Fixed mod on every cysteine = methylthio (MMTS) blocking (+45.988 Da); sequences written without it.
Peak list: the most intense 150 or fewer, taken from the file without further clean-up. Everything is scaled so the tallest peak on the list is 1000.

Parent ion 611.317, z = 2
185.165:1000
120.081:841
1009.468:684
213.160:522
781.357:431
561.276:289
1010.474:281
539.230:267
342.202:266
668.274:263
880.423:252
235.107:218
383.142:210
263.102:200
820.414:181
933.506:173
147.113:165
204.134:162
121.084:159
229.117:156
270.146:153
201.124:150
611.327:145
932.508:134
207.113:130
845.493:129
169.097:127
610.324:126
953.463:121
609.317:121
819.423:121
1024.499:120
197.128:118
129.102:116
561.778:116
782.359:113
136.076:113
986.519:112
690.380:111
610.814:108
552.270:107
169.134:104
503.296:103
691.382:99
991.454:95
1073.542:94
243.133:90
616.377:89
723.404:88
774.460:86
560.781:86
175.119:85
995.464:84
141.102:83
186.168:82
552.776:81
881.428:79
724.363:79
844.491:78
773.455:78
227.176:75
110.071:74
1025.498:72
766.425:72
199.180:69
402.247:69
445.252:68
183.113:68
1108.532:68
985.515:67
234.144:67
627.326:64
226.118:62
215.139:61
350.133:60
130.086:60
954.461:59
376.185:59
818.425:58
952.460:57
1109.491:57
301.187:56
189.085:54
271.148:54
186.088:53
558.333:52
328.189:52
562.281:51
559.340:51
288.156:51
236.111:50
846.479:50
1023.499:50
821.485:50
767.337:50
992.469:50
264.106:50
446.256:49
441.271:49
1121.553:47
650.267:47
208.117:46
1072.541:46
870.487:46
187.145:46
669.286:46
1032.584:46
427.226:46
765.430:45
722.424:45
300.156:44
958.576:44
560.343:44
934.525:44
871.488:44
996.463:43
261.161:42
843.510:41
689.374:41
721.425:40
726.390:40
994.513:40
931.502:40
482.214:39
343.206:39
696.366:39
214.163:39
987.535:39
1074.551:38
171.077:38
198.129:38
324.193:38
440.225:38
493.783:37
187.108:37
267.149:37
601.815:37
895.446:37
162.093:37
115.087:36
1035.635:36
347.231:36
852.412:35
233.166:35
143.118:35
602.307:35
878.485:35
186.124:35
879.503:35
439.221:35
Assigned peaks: 185.165 is a2, 1009.468 is y9, 213.160 is b2, 781.357 is y7, 1010.474 is y9 M+1, 539.230 is y5, 342.202 is b3, 668.274 is y6, 880.423 is y8, 383.142 is y3, 147.113 is y1, 129.102 is y1-H2O, 782.359 is y7 M+1, 991.454 is y9-H2O, 186.168 is a2 M+1, 881.428 is y8 M+1, 1108.532 is y10, 234.144 is y2, 130.086 is y1-NH3, 328.189 is int VEV, 441.271 is b4, 650.267 is y6-H2O, 300.156 is int LEG, 482.214 is y4, 343.206 is b3 M+1, 214.163 is b2 M+1, 324.193 is b3-H2O, 602.307 is p-H2O^2+
Putative IDs:
  LVEVLEGVCSK (99%)
PTMs: only the fixed ones
Chemical formula: C52H92N12O17S2
Monoisotopic mass: 1220.6145 Da
Share of listed intensity explained: 35%
Bonds covered: 10 of 10
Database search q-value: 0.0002
Protein: Protein disulfide isomerase Creld1 (Creld1, Q4V7F2)
Organism: Rattus norvegicus
Observed mass: 1220.619 Da
Order not shown by the fragments: none

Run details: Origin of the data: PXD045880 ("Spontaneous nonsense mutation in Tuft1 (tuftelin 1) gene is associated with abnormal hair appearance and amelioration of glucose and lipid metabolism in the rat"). Derived from Rattus norvegicus. Sample conditions: strain: BXH6 recombinant inbred; material: liver; genotype: Tuft1 nonsense mutant. Digestion of the proteins employed trypsin. Instrument = Orbitrap Exploris 480; fragmentation = HCD.